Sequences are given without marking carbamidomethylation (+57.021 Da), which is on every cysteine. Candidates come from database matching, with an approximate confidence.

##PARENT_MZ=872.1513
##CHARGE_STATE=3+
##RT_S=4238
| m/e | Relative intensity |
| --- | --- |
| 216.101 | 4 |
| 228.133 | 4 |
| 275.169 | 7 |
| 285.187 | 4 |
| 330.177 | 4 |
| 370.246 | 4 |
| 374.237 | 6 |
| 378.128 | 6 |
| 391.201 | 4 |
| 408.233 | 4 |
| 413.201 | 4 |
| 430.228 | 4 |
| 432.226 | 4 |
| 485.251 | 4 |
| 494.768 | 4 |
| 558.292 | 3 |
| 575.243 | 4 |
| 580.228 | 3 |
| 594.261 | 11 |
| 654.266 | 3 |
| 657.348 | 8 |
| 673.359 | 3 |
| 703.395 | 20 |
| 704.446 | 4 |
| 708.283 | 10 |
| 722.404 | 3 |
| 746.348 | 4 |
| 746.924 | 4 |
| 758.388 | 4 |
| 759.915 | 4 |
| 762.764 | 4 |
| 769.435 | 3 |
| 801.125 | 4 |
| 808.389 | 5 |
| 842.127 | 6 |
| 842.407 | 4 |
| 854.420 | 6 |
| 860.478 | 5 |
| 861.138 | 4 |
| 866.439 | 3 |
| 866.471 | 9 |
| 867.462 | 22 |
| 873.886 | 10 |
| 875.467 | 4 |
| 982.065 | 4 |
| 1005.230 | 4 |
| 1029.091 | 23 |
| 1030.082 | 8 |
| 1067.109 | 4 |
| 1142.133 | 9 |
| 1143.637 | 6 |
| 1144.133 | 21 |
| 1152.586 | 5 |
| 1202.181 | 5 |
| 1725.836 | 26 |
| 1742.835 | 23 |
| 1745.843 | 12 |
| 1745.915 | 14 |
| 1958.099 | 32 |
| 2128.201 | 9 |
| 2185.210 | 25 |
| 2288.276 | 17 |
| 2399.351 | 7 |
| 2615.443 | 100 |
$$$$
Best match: TNLTGAVASIDVAKTIGSRPLTDVSK
Chance of being right: 60%
Precursor neutral mass: 2613.432 Da
Annotated peaks:
216.101: b2
228.133: GAV internal
413.201: b4-NH3
430.228: b4
558.292: b6
657.348: b7
762.764: y23 3+
769.435: b16-H2O 2+
866.471: precursor-NH3 3+
1029.091: y20 2+
1143.637: y23 2+
1958.099: y19
2128.201: y21
2185.210: y22
2399.351: y24

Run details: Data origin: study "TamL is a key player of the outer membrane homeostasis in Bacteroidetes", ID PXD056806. Derived from Flavobacterium johnsoniae. Sample details: medium: CYE medium. The proteins were cleaved with trypsin. Acquired on timsTOF Pro.